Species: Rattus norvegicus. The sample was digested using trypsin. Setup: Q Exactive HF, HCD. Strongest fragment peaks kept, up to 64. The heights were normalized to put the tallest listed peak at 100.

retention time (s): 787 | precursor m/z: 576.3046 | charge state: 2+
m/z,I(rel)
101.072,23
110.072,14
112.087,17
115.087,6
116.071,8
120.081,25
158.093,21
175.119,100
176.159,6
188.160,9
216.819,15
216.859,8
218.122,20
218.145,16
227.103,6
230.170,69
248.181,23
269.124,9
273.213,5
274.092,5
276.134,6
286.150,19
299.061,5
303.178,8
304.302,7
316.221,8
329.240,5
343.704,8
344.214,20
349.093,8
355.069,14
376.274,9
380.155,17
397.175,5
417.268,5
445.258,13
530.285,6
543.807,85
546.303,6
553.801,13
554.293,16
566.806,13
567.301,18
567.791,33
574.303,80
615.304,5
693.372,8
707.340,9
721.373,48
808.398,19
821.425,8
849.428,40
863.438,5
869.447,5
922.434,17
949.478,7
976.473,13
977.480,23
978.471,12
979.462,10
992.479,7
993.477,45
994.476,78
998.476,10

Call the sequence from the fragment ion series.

Precursor record: m/z 576.3046 | charge 2+ | neutral mass 1150.595 Da.

y ions: C-terminus first, starting mass water plus a proton (19.018):
y1 175.119: +156.101 = R
y2 303.178: +128.059 = Q
y? 707.340: +404.162 = an unread stretch
y? 808.398: +101.058 = T
Gap between the last y ion and the whole peptide (MH+): 343.20 = N with the terminal +229.16

Starting from a proton (1.007), the b series reads from the N-terminus:
b1 344.214: +343.207 = N with the terminal +229.16
b2 445.258: +101.044 = T
b3 574.303: +129.045 = E
b4 721.373: +147.070 = F
b5 849.428: +128.055 = Q
b6 977.480: +128.052 = Q
Subtract the last b ion from the whole peptide (MH+, less water): 156.11 = R

The peptide assignment is [TMT6plex]-NTEFQQR, for which the calculated mass is 1150.593 Da.

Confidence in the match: 0.99
Ions assigned:
- Imm-Q, 101.07
- Imm-R-NH3, 112.09
- Imm-F, 120.08
- y1-NH3, 158.09
- y1, 175.12
- intact tag, 230.17
- int FQ, 276.13
- y2-NH3, 286.15
- y2, 303.18
- a1, 316.22
- b1, 344.21
- a2, 417.27
- b2, 445.26
- a3, 546.30
- precursor-H2O++, 567.30
- precursor-NH3++, 567.79
- b3, 574.30
- y5, 707.34
- b4, 721.37
- y6, 808.40
- b5, 849.43
- b6, 977.48